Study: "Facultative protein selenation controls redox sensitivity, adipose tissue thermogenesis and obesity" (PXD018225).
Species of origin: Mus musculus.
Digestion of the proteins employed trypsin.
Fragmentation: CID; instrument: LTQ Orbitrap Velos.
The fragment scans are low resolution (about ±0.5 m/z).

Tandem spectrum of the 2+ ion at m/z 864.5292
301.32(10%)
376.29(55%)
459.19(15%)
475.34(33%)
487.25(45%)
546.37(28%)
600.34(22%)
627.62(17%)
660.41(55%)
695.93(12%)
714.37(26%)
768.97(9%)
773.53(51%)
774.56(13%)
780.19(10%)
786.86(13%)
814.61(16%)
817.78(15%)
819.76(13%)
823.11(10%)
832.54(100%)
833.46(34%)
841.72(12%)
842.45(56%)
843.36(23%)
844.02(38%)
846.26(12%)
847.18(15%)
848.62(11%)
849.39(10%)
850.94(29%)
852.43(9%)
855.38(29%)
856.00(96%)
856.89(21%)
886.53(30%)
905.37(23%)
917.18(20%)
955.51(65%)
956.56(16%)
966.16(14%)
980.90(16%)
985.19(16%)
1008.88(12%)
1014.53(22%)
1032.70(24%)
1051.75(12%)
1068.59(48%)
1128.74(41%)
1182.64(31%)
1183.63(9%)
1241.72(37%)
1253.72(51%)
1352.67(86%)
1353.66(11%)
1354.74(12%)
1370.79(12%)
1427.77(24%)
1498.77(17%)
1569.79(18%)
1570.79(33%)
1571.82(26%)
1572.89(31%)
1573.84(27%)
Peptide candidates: {"[TMT6plex]-AGELNQLLNAVK[TMT6plex]": "near certain, 99%"}
Mods: a TMT 6/10/11-plex tag on the N-terminus and a TMT 6/10/11-plex tag on K12
Molecular formula: C71[13C]8H136N18[15N]2O22
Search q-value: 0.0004
Protein match: Thyroid hormone receptor interactor 11 (Trip11, B2RY51)
Protein positions: 1519-1530
Observed mass: 1727.044 Da
Order not fixed by the main ion series: none
Marked peaks: b1 at 301.32, y1 at 376.29, a3 at 459.19, y2 at 475.34, b3 at 487.25, y3 at 546.37, b4 at 600.34, y4 at 660.41, b5 at 714.37, y5 at 773.53, y5 iso1 at 774.56, b6 at 842.45, b6 iso1 at 843.36, precursor-18^2+ at 856.00, y6 at 886.53, b7 at 955.51, b7 iso1 at 956.56, y7 at 1014.53, b8 at 1068.59, y8 at 1128.74, b9 at 1182.64, b9 iso1 at 1183.63, y9 at 1241.72, b10 at 1253.72, b11 at 1352.67, b11 iso1 at 1353.66, y10 at 1370.79, y11 at 1427.77